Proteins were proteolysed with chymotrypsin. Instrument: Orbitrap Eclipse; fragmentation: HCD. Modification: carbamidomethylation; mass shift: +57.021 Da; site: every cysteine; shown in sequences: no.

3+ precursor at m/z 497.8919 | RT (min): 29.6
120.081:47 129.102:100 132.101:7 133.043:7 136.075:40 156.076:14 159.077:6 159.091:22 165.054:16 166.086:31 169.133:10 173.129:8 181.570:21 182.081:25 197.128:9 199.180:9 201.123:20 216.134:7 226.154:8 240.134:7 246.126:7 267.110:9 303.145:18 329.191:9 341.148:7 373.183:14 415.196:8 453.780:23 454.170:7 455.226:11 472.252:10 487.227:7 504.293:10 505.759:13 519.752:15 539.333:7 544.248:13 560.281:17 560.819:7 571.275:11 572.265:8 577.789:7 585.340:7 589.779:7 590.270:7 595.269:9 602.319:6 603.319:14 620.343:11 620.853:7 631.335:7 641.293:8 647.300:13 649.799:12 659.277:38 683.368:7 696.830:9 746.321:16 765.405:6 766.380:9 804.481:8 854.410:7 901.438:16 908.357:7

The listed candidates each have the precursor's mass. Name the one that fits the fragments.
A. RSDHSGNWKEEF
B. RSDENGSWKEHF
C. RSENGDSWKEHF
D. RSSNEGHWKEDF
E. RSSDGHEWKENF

C, which is RSENGDSWKEHF.

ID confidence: 0.99
Peak assignments:
120.081,immonium F
159.091,immonium W
166.086,y1
303.145,y2
373.183,b3
487.227,b4
544.248,b5
560.281,y4
595.269,b10^2
659.277,b6